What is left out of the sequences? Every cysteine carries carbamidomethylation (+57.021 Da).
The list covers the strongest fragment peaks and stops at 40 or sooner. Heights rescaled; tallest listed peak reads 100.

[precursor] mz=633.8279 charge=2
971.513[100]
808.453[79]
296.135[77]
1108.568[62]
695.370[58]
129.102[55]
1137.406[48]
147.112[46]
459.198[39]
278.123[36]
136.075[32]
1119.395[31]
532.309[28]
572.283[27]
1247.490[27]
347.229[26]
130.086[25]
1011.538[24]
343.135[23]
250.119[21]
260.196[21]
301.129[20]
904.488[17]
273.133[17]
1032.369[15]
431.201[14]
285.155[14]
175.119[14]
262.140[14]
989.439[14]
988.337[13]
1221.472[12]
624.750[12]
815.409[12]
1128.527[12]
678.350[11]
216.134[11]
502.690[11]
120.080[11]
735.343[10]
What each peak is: 147.11 (y1), 260.20 (y2), 347.23 (y3), 532.31 (y5), 695.37 (y6), 808.45 (y7), 971.51 (y8), 1108.57 (y9), 296.14 (b3), 459.20 (b4), 572.28 (b5), 735.34 (b6), 129.10 (y1-18), 130.09 (y1-17), 678.35 (y6-17), 278.12 (b3-18), 989.44 (b9-18), 431.20 (a4), 273.13 (internal HY-28), 301.13 (internal HY), 136.08 (immonium Y)
Putative peptide: SAHYLYGQSLK, probability 99%
Explained intensity: 70%
Bond coverage: 8 of 10
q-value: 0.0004
Peptide ends: one end was not made by the enzyme

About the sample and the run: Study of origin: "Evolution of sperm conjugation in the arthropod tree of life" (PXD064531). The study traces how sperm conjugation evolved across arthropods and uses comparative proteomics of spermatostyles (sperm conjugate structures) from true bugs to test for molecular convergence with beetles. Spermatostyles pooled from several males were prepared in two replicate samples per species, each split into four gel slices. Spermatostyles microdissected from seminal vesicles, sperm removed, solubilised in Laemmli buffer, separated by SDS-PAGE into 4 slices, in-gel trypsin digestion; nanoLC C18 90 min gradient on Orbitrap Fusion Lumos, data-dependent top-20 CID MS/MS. Recorded for this sample: organism: Cuerna striata; material: spermatostyles (pooled from several males); extract: SDS-PAGE gel slice, in-gel tryptic digest; fraction: gel slice 3. The protein sample was treated with trypsin for digestion. Analysis was carried out on Orbitrap Fusion Lumos.